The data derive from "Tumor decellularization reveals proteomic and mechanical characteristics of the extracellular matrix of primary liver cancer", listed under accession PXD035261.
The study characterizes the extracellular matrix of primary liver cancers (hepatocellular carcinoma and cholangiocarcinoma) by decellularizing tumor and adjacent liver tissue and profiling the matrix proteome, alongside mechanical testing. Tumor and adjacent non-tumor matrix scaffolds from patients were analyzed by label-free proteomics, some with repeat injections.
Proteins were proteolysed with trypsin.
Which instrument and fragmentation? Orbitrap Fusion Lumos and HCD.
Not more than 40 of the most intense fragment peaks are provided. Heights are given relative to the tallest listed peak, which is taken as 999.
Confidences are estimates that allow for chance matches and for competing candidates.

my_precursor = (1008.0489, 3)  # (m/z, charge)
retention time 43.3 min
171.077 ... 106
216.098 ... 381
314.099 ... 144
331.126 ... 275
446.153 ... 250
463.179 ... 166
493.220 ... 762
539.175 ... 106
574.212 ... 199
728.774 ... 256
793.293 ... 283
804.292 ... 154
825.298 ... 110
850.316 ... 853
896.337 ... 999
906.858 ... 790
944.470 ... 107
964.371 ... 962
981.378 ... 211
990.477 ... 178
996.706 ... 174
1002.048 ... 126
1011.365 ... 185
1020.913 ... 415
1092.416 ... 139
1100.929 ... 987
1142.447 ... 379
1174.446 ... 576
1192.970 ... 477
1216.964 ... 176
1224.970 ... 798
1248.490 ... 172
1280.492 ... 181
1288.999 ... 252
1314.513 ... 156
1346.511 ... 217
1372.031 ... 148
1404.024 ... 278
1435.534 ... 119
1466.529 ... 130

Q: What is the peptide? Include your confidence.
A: TNDDQTM[+15.9949]C[+57.0215]LDINEC[+57.0215]ERDAC[+57.0215]GN[+0.9840]GTC[+57.0215]R
Confidence in the match: 98%
Other possibilities: none in contention

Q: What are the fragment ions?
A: 216.098 (b2), 314.099 (b3-NH3), 331.126 (b3), 446.153 (b4), 493.220 (y4), 574.212 (b5), 728.774 (y12^2), 793.293 (y13^2), 825.298 (y7), 850.316 (y14^2), 896.337 (y8), 906.858 (y15^2), 964.371 (y16^2), 1002.048 (precursor-H2O^3), 1011.365 (y9), 1020.913 (y17^2), 1092.416 (y18-NH3^2), 1100.929 (y18^2), 1142.447 (y19-CH4SO^2), 1174.446 (y19^2), 1192.970 (y20-CH4SO^2), 1224.970 (y20^2), 1280.492 (y21-NH3^2), 1288.999 (y21^2), 1314.513 (y22-CH4SO^2), 1346.511 (y22^2), 1372.031 (y23-CH4SO^2), 1404.024 (y23^2)